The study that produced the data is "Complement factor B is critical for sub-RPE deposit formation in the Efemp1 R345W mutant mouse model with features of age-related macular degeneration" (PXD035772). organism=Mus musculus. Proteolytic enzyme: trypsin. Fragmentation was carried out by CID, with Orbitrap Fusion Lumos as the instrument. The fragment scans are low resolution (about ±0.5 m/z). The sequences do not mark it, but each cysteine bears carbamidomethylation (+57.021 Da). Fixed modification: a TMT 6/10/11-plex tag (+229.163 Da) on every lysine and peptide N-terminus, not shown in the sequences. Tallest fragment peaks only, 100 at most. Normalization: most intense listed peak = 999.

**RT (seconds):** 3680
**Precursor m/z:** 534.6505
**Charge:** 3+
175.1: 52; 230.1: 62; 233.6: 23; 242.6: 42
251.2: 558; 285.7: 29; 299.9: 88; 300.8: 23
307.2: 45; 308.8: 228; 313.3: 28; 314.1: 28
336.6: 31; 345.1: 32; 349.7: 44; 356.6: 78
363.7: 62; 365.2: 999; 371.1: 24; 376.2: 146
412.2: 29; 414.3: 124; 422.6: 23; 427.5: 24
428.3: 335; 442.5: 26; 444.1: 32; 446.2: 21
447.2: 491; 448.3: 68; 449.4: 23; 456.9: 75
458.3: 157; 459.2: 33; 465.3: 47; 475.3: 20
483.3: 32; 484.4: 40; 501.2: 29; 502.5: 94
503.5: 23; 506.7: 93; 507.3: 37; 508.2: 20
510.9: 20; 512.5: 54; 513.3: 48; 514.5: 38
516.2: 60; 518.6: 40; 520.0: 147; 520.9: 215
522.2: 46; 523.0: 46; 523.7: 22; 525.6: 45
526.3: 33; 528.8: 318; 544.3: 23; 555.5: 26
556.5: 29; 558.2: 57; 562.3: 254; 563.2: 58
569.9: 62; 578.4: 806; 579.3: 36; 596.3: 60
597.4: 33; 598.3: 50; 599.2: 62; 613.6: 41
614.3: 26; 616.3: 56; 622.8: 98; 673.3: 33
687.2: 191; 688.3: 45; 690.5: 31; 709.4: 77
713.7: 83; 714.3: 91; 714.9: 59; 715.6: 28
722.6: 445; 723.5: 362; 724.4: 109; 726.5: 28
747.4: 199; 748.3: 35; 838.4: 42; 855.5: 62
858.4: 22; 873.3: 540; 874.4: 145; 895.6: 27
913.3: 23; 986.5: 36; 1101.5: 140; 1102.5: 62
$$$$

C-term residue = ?
Lysine, written K.

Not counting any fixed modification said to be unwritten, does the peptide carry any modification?
Modifications to report: none.

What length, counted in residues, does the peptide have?
10 residues in total.

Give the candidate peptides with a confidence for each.
RNLLEGQDAK (almost certain, 99%)

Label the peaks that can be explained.
y5-18(2+) (365.2) | b8(2+) (578.4) | y2 (447.2) | b5(2+) (428.3) | precursor-18(3+) (528.8) | y3 (562.3) | b7(2+) (520.9) | y5 (747.4) | y1 (376.2) | y2 13C (448.3) | b5 (855.5) | y3 13C (563.2) | y5 13C (748.3) | b4 (726.5)

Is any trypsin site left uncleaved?
1 missed, following R1.

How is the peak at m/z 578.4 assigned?
The ion b8(2+) accounts for m/z 578.4: the first 8 residues (RNLLEGQD), charge 2+.